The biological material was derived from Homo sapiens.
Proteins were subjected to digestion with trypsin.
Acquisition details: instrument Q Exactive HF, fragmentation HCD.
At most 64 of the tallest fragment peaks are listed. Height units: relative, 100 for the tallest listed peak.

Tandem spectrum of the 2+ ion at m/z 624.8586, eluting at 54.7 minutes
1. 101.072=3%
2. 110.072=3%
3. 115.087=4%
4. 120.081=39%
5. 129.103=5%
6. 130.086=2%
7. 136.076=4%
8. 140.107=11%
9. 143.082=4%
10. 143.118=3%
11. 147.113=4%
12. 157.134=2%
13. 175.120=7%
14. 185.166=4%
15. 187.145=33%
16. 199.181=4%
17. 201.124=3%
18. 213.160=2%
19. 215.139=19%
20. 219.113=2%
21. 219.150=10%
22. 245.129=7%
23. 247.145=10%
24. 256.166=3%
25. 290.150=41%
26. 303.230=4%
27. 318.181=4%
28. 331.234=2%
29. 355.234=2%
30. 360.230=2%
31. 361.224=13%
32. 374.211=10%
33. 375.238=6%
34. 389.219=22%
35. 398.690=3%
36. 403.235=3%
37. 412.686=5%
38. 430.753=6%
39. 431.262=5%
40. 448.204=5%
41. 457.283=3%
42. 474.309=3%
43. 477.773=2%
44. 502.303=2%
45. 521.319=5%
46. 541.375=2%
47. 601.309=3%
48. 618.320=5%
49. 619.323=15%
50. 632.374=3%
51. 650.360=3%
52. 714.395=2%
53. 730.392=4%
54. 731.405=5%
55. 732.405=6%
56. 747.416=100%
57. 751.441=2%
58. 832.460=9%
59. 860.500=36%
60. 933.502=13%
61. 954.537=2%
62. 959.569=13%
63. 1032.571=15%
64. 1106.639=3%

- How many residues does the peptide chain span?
  A total of 11 residues.

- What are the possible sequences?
  AAFVLPEFARK - very strong, 99%

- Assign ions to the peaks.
  115.087 [a2] | 120.081 [imm F] | 129.103 [y1-H2O] | 130.086 [y1-NH3] | 143.082 [b2] | 147.113 [y1] | 185.166 [int. VL-CO] | 213.160 [int. VL] | 219.113 [int. AF] | 219.150 [int. FV-CO] | 247.145 [int. FV] | 290.150 [b3] | 318.181 [int. AFV] | 360.230 [int. FVL] | 361.224 [a4] | 374.211 [y6 2+] | 389.219 [b4] | 430.753 [y7 2+] | 457.283 [int. FVLP] | 474.309 [a5] | 502.303 [b5] | 521.319 [y4] | 601.309 [int. PEFAR] | 650.360 [y5] | 730.392 [y6-NH3] | 747.416 [y6] | 860.500 [y7] | 959.569 [y8] | 1106.639 [y9]

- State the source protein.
  Spermidine synthase (SRM, P19623), residues 286 to 296.